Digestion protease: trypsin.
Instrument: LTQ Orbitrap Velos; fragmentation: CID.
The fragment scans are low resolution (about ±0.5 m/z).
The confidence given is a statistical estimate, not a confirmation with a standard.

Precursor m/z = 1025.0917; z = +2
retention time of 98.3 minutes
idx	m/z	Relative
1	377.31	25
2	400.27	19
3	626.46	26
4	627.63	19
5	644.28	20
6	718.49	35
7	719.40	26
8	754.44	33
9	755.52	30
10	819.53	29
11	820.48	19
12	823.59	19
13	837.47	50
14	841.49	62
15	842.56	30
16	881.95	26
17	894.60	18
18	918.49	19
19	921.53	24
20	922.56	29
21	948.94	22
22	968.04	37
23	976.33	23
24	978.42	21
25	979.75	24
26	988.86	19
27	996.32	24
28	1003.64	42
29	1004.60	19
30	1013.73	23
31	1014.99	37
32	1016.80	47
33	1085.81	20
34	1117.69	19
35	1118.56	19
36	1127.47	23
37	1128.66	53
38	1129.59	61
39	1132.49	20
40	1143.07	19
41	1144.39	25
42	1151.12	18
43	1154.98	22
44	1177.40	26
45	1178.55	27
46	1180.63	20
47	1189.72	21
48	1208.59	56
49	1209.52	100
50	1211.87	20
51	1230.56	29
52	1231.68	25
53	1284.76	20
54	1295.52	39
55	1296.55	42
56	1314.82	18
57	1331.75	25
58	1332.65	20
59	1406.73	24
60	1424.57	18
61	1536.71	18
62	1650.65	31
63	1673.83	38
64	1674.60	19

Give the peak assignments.
1128.66  y8
1673.83  b13
718.49  y4
819.53  y5
1230.56  b9
626.46  b4-H2O
1231.68  b9 13C
377.31  b1
1331.75  b10
921.53  b6
644.28  b4
1332.65  b10 13C
820.48  y5 13C
1117.69  b8
1314.82  b10-NH3

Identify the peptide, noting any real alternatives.
[TMT6plex]-FPGINYPVLTPNMK[TMT6plex], 0.99

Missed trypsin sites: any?
No missed cleavages.